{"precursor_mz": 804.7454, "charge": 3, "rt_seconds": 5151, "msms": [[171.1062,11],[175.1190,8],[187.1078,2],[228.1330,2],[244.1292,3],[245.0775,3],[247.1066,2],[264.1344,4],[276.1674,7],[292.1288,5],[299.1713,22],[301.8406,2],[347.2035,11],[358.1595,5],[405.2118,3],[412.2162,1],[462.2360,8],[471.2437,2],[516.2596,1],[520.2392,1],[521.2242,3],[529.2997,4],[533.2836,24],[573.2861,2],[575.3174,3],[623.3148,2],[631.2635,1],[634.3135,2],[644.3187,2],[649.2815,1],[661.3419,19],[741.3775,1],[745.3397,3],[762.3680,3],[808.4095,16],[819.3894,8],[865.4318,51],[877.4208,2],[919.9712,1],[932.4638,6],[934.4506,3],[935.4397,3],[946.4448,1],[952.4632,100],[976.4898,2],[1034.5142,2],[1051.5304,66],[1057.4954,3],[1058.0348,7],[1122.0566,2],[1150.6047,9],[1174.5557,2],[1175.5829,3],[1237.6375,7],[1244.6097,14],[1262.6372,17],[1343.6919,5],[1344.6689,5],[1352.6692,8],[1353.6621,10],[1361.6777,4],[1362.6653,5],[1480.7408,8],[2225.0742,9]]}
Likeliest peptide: AVQYLN(deam)EIKDSVVSGFQWATR
Reliability: 0.95
Modifications: deamidation on N6
Elemental formula: C109H166N28O34
Bonds covered: 17 of 20
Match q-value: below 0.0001
From protein: Elongation factor 2 (SMACR_00852, A0A8S9A7J5)
Protein positions: 653-673
Protein's organism: Sordaria macrospora
Observed mass: 2411.214 Da
Peak labels: 952.4632 = y8, 1051.5304 = y9, 865.4318 = y7, 533.2836 = y4, 299.1713 = b3, 661.3419 = y5, 1262.6372 = b11, 808.4095 = y6, 1244.6097 = b11-H2O, 347.2035 = y3, 1353.6621 = y12 isotope, 1150.6047 = y10, 2225.0742 = y19-NH3, 1352.6692 = y12, 819.3894 = b7, 175.1190 = y1, 1480.7408 = y13, 462.2360 = b4, 1237.6375 = y11, 276.1674 = y2, 932.4638 = b8, 1343.6919 = b12-H2O, 358.1595 = internal LN(deam)E, 292.1288 = internal QY, 1344.6689 = b12-NH3, 1361.6777 = b12, 264.1344 = internal QY-CO, 935.4397 = y8-NH3, 575.3174 = b5, 245.0775 = internal N(deam)E, 405.2118 = internal QYL, 521.2242 = internal YLN(deam)E, 1175.5829 = b10, 934.4506 = y8-H2O, 244.1292 = internal KD, 187.1078 = internal SV, 228.1330 = internal VQ, 644.3187 = y5-NH3, 471.2437 = internal LN(deam)EI, 1034.5142 = y9-NH3, 520.2392 = internal QYLN(deam), 516.2596 = y4-NH3

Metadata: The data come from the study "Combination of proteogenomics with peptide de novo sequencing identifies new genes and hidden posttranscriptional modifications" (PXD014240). Biological source: Sordaria macrospora. Conditions of this sample: strain: R19027 (wild type); genotype: wild type; genome: PRJNA391581; material: mycelium; time: 7 days; medium: BMM liquid medium; method: trypsin digestion, pH 8. Digestion was done with trypsin.